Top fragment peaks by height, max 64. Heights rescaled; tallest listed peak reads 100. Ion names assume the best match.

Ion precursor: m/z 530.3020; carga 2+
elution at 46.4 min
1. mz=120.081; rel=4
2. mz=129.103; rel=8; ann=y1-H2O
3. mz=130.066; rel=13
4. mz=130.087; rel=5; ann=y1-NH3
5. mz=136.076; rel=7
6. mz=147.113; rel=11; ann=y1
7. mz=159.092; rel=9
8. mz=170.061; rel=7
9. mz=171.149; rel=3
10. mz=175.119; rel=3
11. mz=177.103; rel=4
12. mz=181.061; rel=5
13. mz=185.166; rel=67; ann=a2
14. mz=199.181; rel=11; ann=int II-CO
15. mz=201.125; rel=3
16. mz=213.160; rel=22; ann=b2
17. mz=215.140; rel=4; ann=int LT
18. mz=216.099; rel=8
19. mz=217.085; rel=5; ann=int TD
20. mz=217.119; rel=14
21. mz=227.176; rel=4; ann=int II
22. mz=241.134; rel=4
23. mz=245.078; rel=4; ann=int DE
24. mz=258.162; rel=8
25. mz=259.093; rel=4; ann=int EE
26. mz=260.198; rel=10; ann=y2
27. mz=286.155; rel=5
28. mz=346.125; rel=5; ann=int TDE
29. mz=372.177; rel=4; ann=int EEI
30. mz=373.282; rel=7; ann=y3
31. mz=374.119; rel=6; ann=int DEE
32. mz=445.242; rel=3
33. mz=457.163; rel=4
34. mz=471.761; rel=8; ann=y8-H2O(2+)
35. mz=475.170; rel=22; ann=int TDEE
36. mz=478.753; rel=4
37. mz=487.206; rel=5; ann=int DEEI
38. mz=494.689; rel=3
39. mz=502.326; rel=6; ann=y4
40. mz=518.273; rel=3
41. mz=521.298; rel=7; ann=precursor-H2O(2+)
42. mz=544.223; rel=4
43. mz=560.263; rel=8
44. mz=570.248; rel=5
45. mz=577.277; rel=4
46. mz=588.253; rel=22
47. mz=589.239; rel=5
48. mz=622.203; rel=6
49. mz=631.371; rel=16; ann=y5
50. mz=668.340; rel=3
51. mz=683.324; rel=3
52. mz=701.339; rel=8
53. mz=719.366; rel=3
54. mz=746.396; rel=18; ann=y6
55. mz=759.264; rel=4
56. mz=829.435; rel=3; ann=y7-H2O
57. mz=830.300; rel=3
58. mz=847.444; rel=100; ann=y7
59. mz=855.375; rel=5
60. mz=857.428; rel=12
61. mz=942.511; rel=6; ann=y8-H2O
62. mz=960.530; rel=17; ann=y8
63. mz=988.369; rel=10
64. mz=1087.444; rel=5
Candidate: VLTDEEIIK 0.99
Precursor mass error: +3.3 ppm; Share of listed intensity explained: 63%

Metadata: The peptides come from proteins digested with trypsin. Acquired on Q Exactive with HCD.